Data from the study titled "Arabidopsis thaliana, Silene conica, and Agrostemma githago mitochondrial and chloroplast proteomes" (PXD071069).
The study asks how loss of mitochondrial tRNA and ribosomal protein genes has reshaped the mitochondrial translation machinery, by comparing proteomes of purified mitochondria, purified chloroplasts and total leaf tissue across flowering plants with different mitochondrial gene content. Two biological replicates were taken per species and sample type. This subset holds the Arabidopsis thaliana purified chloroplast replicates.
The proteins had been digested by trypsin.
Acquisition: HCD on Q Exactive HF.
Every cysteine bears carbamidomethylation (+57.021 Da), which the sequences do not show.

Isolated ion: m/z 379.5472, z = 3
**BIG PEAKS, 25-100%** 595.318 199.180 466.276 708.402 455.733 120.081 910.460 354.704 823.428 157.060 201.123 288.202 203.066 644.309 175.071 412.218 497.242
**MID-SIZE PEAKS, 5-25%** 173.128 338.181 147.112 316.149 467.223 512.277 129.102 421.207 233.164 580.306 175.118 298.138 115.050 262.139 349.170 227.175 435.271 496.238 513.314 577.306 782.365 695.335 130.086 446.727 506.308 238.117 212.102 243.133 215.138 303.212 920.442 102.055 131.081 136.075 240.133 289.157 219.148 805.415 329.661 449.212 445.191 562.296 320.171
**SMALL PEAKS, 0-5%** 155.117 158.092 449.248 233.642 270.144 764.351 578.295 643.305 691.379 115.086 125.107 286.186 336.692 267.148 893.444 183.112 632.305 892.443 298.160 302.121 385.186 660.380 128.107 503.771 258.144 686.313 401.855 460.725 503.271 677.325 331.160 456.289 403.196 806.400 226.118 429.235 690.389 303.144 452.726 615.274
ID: LLSDLEYRK [very high, 99%]
Modified residues: none
Elemental formula: C51H85N13O16
Calculated monoisotopic mass: 1135.6237 Da
Backbone bonds with an ion: 8 of 8
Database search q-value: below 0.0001
Protein match: UPF0603 protein At1g54780, chloroplastic (At1g54780, Q9ZVL6)
Residues: 118-126
Stretches of unproven order: none
Fragment assignments: [(147.112, "y1"), (303.212, "y2"), (466.276, "y3"), (233.642, "y3^2"), (595.318, "y4"), (298.160, "y4^2"), (708.402, "y5"), (354.704, "y5^2"), (823.428, "y6"), (412.218, "y6^2"), (910.460, "y7"), (455.733, "y7^2"), (512.277, "y8^2"), (227.175, "b2"), (429.235, "b4"), (129.102, "y1-H2O"), (130.086, "y1-NH3"), (286.186, "y2-NH3"), (449.248, "y3-NH3"), (577.306, "y4-H2O"), (578.295, "y4-NH3"), (289.157, "y4-H2O^2"), (690.389, "y5-H2O"), (691.379, "y5-NH3"), (805.415, "y6-H2O"), (806.400, "y6-NH3"), (892.443, "y7-H2O"), (446.727, "y7-H2O^2"), (503.271, "y8-H2O^2"), (199.180, "a2"), (173.128, "internal LS-CO"), (175.071, "internal SD-CO"), (183.112, "internal LS-H2O"), (201.123, "internal LS"), (203.066, "internal SD"), (215.138, "internal LE-CO"), (243.133, "internal LE"), (298.138, "internal LSD-H2O"), (316.149, "internal LSD"), (320.171, "internal YR"), (445.191, "internal SDLE"), (449.212, "internal EYR"), (562.296, "internal LEYR"), (102.055, "E immonium"), (136.075, "Y immonium"), (503.771, "y8-H2O^2 13C"), (893.444, "y7-H2O 13C")]